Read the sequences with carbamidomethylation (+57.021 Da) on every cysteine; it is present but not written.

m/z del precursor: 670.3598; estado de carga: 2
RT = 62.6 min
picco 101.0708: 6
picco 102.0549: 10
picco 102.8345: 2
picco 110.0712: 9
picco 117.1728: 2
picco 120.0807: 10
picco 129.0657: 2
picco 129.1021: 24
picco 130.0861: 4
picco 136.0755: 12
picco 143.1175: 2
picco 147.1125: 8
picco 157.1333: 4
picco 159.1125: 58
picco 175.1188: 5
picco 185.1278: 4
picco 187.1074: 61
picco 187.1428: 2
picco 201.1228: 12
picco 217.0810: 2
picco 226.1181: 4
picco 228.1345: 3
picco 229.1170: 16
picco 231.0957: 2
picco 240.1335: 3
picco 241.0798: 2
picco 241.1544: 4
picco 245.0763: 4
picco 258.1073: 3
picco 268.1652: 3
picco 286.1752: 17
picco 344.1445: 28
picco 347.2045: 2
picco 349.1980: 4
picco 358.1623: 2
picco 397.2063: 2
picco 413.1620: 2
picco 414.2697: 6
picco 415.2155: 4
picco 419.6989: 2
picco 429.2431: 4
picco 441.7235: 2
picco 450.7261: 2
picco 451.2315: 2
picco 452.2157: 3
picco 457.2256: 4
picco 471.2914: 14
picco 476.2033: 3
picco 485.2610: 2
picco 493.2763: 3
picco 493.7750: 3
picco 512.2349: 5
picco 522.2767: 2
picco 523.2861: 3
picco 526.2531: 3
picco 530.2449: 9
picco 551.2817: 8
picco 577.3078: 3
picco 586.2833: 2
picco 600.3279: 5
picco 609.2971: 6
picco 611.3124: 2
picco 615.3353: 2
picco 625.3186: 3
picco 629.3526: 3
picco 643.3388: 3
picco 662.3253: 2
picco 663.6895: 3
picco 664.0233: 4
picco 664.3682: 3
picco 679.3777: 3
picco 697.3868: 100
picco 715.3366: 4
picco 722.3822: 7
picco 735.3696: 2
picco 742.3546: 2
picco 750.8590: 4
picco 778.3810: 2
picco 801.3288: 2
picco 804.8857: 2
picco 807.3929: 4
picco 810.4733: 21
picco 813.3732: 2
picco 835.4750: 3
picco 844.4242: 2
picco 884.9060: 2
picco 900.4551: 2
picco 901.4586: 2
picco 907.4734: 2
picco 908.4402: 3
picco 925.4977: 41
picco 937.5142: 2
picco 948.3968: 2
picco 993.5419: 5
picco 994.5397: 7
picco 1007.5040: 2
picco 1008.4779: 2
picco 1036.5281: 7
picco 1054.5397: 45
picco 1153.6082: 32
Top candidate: SVVEDLPEGPAVK
Confidence in the match: 99%
Modifications: none
Formula: C59H98N14O21
Monoisotopic mass: 1338.7031 Da
Share of listed intensity explained: 74%
Cleavages seen: 9 of 12
Observed mass: 1338.705 Da
Peptide ends: one end was not made by the enzyme
Peaks accounted for: 697.39 -> y7; 187.11 -> b2; 159.11 -> a2; 1054.54 -> y10; 925.50 -> y9; 1153.61 -> y11; 344.14 -> internal VED; 129.10 -> y1-18; 810.47 -> y8; 286.18 -> b3; 229.12 -> internal VE; 471.29 -> y5; 201.12 -> internal VE-28; 102.05 -> Imm-E; 530.24 -> b5; 551.28 -> internal PEGPAV; 147.11 -> y1; 1036.53 -> y10-18; 414.27 -> y4; 512.23 -> b5-18; 600.33 -> y6; 245.08 -> internal ED; 226.12 -> internal GPA; 130.09 -> y1-17; 349.20 -> y7^2; 457.23 -> internal VEDL; 415.22 -> b4; 452.22 -> internal PEGPA; 679.38 -> y7-18; 625.32 -> b6-18; 577.31 -> y11^2; 908.44 -> b9-18; 268.17 -> b3-18; 397.21 -> b4-18; 217.08 -> internal ED-28; 358.16 -> internal EDL

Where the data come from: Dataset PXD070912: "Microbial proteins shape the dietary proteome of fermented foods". Digest: trypsin. MS/MS on Orbitrap Exploris 480, fragmentation by HCD.